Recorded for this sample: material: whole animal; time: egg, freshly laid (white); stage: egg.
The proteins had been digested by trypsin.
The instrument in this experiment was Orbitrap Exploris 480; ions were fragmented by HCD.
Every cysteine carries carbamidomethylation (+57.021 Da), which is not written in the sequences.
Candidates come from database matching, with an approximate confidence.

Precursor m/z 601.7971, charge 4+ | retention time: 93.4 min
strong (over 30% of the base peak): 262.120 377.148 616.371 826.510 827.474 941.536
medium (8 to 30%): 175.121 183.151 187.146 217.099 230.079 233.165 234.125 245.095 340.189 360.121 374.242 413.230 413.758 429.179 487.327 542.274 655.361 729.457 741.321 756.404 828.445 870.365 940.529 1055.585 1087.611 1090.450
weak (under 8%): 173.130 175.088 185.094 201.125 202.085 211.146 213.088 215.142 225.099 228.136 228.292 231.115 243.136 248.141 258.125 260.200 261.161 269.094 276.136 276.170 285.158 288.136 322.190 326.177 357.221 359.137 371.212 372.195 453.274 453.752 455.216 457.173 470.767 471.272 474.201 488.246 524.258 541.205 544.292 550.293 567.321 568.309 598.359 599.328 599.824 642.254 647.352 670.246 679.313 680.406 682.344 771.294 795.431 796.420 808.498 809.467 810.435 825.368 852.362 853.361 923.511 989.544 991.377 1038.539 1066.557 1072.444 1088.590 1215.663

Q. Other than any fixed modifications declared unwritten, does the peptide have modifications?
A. Modifications to report: none.

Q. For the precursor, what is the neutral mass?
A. M = (m/z − 1.00728) × 4 = 2403.159 Da.

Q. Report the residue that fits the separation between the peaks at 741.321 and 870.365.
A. Gap of 129.044 observed, consistent with residue mass 129.043 for glutamate (E).

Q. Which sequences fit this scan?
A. VTSHSNDEYGVQFIATIEHTR, 99%

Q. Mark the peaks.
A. 175.121: y(1) +R, 276.170: y(2) +T, 413.230: y(3) +H, 542.274: y(4) +E, 655.361: y(5) +I, 756.404: y(6) +T, 940.529: y(8) +IA, 470.767: y(8)^2, 1087.611: y(9) +F, 544.292: y(9)^2, 1215.663: y(10) +Q, 201.125: b(2) +VT, 741.321: b(7), 870.365: b(8) +E, 1090.450: b(10) +YG, 524.258: y(4)-H2O, 923.511: y(8)-NH3, 599.328: y(10)-H2O^2, 599.824: y(10)-NH3^2, 852.362: b(8)-H2O, 1072.444: b(10)-H2O, 173.130: a(2)
Probable co-eluting peptide: FNDPIEINLK (2+, m/z 601.83): 260.200: y(2), 262.120: b(2), 374.242: y(3), 377.148: b(3), 474.201: b(4), 487.327: y(4), 616.371: y(5), 729.457: y(6), 826.510: y(7), 941.536: y(8), 1055.585: y(9)